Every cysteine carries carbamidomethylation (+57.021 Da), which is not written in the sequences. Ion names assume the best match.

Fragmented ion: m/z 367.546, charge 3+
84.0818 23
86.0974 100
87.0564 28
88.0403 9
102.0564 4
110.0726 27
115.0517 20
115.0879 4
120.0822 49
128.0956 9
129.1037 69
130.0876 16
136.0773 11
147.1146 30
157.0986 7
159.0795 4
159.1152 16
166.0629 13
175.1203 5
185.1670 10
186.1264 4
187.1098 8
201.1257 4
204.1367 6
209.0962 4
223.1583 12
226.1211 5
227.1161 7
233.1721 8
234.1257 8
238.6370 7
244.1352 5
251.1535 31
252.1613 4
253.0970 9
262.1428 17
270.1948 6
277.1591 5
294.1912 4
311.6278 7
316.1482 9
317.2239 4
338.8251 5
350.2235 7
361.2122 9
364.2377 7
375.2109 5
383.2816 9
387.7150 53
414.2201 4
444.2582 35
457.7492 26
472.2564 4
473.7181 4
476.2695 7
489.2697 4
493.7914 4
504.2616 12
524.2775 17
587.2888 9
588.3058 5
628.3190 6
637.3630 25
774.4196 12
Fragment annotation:
147.1146	y1 +K
262.1428	y2 +D
361.2122	y3 +V
524.2775	y4 +Y
637.3630	y5 +I
774.4196	y6 +H
387.7150	y6^2+
444.2582	y7^2+ +I
493.7914	y8^2+ +V
115.0517	b2 +GG
129.1037	y1-H2O
130.0876	y1-NH3
244.1352	y2-H2O
87.0564	a2
186.1264	a3
157.0986	int. GV
223.1583	int. IH-CO
251.1535	int. IH
277.1591	int. IY
350.2235	int. VIH
364.2377	int. IHI
414.2201	int. HIY
84.0818	imm K-NH3
86.0974	imm L/I
88.0403	imm D
110.0726	imm H
136.0773	imm Y
Peptide: GGVIHIYVDK (99%)
Chemical formula: C51H81N13O14
Measured neutral mass: 1099.616 Da
Order taken from the database: none

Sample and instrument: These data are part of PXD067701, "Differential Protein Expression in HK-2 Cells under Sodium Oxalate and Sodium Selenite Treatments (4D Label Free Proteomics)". The sample was taken from Homo sapiens. Conditions of this sample: strain: HK-2; material: cells. Cleavage enzyme: trypsin. Run on Q Exactive, fragmented with HCD.